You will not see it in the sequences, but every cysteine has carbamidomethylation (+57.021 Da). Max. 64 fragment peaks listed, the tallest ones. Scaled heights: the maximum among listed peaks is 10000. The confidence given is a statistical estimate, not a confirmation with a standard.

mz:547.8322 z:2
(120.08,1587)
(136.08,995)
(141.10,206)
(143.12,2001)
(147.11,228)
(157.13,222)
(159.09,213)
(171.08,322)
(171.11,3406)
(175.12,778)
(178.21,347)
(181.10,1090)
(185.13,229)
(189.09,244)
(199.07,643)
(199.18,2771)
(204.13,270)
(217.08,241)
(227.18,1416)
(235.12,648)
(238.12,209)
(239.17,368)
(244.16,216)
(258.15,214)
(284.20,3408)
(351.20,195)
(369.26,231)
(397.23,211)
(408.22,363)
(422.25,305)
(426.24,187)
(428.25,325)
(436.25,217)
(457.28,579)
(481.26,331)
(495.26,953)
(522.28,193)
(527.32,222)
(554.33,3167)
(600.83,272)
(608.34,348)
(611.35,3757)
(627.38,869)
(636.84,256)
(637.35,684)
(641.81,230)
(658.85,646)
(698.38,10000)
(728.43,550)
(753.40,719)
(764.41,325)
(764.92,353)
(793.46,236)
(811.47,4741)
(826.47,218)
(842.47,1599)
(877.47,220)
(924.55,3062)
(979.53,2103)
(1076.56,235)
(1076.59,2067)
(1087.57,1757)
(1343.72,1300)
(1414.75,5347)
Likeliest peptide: AVLLSGPPGVGK (prob. 99%)
Modified residues: none
Elemental formula: C50H87N13O14
Monoisotopic mass: 1093.6495 Da
Mass error: +0.3 ppm
Share of listed intensity explained: 56%
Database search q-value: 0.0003
Measured neutral mass: 1093.650 Da
Order taken from the database: A1-V2, P8-V10
Identified fragments:
698.38: y8
811.47: y9
611.35: y7
284.20: b3
171.11: b2
554.33: y6
924.55: y10
199.18: internal LL-CO
143.12: a2
227.18: internal LL
457.28: y5
408.22: internal PPGVG
204.13: y2
793.46: y9-H2O
147.11: y1
258.15: internal LSG
397.23: y9-H2O++
351.20: internal PPGV

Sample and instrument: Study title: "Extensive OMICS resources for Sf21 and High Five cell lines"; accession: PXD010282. The study covers Spodoptera frugiperda and Trichoplusia ni. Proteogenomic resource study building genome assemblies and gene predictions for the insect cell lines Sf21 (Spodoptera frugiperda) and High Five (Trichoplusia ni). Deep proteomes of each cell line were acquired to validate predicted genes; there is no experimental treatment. Experimental condition: strain: High Five; material: cells; extract: tryptic peptides, high pH reversed-phase prefractionated; method: MaxQuant Andromeda peak list, HCD FTMS. Enzyme: trypsin. Fragment m/z values are singly charged equivalents where a charge could be assigned, and as recorded otherwise.